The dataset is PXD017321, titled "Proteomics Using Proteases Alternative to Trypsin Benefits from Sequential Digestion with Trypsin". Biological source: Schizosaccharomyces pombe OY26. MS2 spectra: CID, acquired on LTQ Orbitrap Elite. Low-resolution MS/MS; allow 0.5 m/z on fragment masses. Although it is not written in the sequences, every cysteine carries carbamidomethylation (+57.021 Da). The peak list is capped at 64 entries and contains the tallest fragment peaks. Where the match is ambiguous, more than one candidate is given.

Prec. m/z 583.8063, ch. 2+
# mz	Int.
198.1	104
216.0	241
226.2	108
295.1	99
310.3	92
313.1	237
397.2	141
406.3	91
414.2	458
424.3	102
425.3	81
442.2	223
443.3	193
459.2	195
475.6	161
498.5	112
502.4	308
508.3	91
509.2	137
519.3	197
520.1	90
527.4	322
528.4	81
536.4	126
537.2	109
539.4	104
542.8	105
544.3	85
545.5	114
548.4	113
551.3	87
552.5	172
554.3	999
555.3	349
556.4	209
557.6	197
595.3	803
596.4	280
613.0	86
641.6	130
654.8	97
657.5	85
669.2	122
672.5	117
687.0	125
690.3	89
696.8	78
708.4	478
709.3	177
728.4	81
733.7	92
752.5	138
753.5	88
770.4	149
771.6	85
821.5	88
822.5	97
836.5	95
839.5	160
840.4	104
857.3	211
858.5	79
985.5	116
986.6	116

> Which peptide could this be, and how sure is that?
  [+42.0106]-SSNKLPTSKY 99%

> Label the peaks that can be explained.
310.3 [y(2)] | 313.1 [b(3)-H2O] | 397.2 [y(3)] | 442.2 [b(4)-NH3] | 459.2 [b(4)] | 519.3 [y(9)++] | 554.3 [b(5)-H2O] | 555.3 [b(5)-H2O 13C] | 595.3 [y(5)] | 596.4 [y(5) 13C] | 690.3 [y(6)-H2O] | 708.4 [y(6)] | 709.3 [y(6) 13C] | 770.4 [b(7)] | 836.5 [y(7)] | 985.5 [b(9)]

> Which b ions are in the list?
b4, b7 and b9.

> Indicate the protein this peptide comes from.
Sideroflexin fsf1 (fsf1, O13793), residues 2 to 11.

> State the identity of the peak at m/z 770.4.
You are looking at b(7) at m/z 770.4, which corresponds to the first 7 residues (SSNKLPT), charge 1+.